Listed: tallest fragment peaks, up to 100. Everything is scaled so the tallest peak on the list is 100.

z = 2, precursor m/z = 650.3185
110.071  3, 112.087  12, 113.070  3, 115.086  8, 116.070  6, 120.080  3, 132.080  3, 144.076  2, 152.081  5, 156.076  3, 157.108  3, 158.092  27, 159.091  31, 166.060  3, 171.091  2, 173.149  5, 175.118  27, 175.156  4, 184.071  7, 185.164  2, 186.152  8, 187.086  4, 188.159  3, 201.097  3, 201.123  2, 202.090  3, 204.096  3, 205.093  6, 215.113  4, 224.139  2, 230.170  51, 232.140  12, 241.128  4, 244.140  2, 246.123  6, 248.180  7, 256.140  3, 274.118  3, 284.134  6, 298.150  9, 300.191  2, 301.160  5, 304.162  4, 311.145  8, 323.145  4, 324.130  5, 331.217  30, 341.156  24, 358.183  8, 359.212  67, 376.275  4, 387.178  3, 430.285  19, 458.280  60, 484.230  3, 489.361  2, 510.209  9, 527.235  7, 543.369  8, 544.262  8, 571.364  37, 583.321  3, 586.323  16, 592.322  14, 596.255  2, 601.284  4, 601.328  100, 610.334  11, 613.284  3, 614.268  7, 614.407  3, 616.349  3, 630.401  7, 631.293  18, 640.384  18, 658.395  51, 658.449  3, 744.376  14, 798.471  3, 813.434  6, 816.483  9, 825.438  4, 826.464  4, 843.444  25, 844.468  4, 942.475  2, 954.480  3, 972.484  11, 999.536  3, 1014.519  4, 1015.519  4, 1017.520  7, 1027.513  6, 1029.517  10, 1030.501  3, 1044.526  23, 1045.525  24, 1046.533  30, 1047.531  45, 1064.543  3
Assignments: 112.087 is immonium R-NH3; 157.108 is y1-H2O; 158.092 is y1-NH3; 159.091 is immonium W; 175.118 is y1; 201.123 is IS internal; 215.113 is y2-NH3; 230.170 is whole tag; 232.140 is y2; 246.123 is SW-CO internal; 274.118 is SW internal; 300.191 is VIS internal; 301.160 is y3-H3PO4; 331.217 is a1; 358.183 is y4-H3PO4; 359.212 is b1; 430.285 is a2; 458.280 is b2; 543.369 is a3; 544.262 is y5-H3PO4; 571.364 is b3; 601.328 is p-H3PO4++; 630.401 is a4; 631.293 is y6-H3PO4; 640.384 is b4-H2O; 658.395 is b4; 744.376 is y7-H3PO4; 816.483 is a5; 826.464 is b5-H2O; 843.444 is y8-H3PO4; 844.468 is b5
Best hit: (tmt)-EVISWGS(ph)GR
Conf.: 99%
Calculated monoisotopic mass: 1298.6223 Da; Error: +0.1 ppm; Share of listed intensity explained: 60%; Taxon: Homo sapiens; Observed mass: 1298.622 Da; Order taken from the database: G6-S7

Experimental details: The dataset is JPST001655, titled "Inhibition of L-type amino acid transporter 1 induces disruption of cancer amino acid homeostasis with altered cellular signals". This sample is of Homo sapiens origin. Experimental condition: material: biliary tract cancer cells; strain: KKU-100; time: 15 min; extract: Fe(III)-IMAC phosphopeptide enrichment. The enzyme used for digestion was trypsin. Data were collected on Q Exactive.